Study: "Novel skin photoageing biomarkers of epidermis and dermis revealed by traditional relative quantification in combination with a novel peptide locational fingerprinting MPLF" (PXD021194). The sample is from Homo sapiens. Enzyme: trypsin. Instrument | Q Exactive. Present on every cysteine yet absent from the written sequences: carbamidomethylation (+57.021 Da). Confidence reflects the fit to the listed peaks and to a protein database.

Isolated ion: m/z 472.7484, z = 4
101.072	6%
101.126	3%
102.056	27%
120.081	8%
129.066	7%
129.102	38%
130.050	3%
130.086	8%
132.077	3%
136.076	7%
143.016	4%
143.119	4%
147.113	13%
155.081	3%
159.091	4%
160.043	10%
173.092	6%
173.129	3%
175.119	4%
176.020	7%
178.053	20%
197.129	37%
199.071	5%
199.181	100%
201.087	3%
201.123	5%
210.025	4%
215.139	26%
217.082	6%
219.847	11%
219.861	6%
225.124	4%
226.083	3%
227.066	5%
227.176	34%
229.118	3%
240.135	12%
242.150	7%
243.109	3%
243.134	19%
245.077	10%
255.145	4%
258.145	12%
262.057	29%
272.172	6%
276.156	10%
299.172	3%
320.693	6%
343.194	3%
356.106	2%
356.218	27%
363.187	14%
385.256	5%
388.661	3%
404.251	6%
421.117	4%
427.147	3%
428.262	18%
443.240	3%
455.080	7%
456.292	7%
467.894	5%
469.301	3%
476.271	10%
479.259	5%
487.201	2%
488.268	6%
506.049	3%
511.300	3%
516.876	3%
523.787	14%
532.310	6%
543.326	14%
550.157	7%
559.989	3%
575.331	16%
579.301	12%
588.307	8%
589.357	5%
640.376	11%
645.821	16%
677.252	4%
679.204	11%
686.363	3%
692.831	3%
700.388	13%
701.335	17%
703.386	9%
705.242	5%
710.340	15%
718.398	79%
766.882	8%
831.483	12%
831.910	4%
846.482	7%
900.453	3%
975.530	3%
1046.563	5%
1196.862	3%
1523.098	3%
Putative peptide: IIEIEDEAEKWQKEK, probability 99%
Modified residues: none; Elemental formula: C84H134N20O29; Monoisotopic mass: 1886.9626 Da; Share of listed intensity explained: 50%; Cleavages seen: 13 of 14; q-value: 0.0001; Protein: Tripartite motif-containing protein 29 (TRIM29, Q14134); Protein positions: 282-296; Protein's organism: Homo sapiens; Measured neutral mass: 1886.964 Da
Peak annotations:
mz,ion
101.072,Q immonium
102.056,E immonium
129.102,y1-H2O
130.086,y1-NH3
147.113,y1
159.091,W immonium
173.092,EA-CO internal
199.181,a2
201.087,EA internal
215.139,IE-CO internal
217.082,ED-CO internal
225.124,IE-H2O internal
227.066,ED-H2O internal
227.176,b2
240.135,y5^3+
243.134,IE internal
245.077,ED internal
258.145,y2-H2O
276.156,y2
356.218,b3
404.251,y3
443.240,KWQ internal
469.301,b4
479.259,y7-H2O^2+
487.201,EIED internal
488.268,y7^2+
523.787,y8^2+
532.310,y4
579.301,y9-H2O^2+
588.307,y9^2+
645.821,y10^2+
701.335,y11-H2O^2+
710.340,y11^2+
766.882,y12^2+
846.482,y6
975.530,y7
1046.563,y8